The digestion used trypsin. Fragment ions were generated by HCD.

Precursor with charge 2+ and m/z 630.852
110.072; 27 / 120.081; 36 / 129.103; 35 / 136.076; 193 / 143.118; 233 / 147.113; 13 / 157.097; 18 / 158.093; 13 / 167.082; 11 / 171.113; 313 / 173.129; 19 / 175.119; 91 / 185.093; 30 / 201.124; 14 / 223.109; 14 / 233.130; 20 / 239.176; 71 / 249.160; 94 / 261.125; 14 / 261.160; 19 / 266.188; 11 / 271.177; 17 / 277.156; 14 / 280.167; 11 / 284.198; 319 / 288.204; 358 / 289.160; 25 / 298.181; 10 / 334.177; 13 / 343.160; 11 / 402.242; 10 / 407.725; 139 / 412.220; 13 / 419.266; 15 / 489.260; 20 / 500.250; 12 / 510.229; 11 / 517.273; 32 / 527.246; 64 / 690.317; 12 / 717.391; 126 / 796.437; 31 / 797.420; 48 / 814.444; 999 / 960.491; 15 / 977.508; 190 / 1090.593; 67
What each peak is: 175.119 y1+ | 288.204 y2+ | 517.273 y4+ | 717.391 y6+ | 814.444 y7+ | 407.725 y7++ | 977.508 y8+ | 489.260 y8++ | 1090.593 y9+ | 171.113 b2+ | 284.198 b3+ | 158.093 y1-NH3+ | 271.177 y2-NH3+ | 500.250 y4-NH3+ | 796.437 y7-H2O+ | 797.420 y7-NH3+ | 266.188 b3-H2O+ | 143.118 a2+ | 157.097 PS-CO internal | 167.082 PS-H2O internal | 173.129 SI-CO internal | 185.093 PS internal | 201.124 SI internal | 233.130 YP-CO internal | 249.160 LY-CO internal | 261.125 YP internal | 277.156 LY internal | 343.160 IND internal | 412.220 PSIN internal | 527.246 PSIND internal | 136.076 immonium Y
First choice: GILYPSINDIR, 99%
PTMs: none; Monoisotopic mass: 1259.6874 Da; Explained intensity: 91%; Cleavages seen: 7 of 10; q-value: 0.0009; Order not shown by the fragments: G1-I2, S6-I7, N8-D9